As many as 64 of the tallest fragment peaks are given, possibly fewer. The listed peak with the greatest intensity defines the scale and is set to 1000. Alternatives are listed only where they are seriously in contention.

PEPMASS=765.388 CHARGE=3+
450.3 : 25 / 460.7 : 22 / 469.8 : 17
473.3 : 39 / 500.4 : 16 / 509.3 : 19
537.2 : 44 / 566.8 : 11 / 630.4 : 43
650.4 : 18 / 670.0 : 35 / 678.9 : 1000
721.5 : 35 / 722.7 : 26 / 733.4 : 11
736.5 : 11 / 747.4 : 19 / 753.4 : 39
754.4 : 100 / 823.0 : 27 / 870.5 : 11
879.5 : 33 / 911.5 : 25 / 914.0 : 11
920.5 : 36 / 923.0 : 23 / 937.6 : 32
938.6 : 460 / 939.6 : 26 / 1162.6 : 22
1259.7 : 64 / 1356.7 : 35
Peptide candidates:
1. (tmt)-DQPPSPSPPPQSEALSSTSR (99%)
Modifications: a TMT 6/10/11-plex tag on the N-terminus | Formula: C94[13C]4H157N26[15N]O36 | Calculated monoisotopic mass: 2293.1389 Da | Backbone bonds with an ion: 10 of 19 | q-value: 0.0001 | From protein: Vacuolar fusion protein MON1 homolog B (MON1B, Q7L1V2) | Residues: 55-74 | Order not fixed by the main ion series: D1-Q2, P3-S5, P6-S7, P10-Q11, S12-E13, S17-R20
Annotated peaks:
y4: 450.3
b2: 473.3
y5: 537.2
y12++: 630.4
y13-H2O++: 670.0
y13++: 678.9
y7: 721.5
b5: 754.4
b14++: 823.0
b15++: 879.5
y18++: 911.5
b16++: 923.0
y9: 937.6
b7: 938.6
b7 isotope: 939.6
y11: 1162.6
y12: 1259.7
y13: 1356.7

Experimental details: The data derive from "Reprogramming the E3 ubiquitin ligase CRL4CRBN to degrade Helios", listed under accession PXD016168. Sample species: Homo sapiens. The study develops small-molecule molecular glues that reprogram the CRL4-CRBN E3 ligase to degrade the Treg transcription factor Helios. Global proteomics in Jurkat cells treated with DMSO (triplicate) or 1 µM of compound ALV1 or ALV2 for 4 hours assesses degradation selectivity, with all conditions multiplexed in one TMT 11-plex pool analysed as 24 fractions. Conditions of this sample: run type: fraction series; strain: Jurkat; material: cells; health: T-cell acute lymphoblastic leukemia cell line; time: 4 hours; tmt channels: vehicle (DMSO) x3, ALV1 1 µM, ALV2 1 µM; fraction: 8. The protein sample was treated with trypsin for digestion. The fragmentation method was CID, and the measurements were made on Orbitrap Fusion Lumos. Fragment m/z values are accurate only to about 0.5.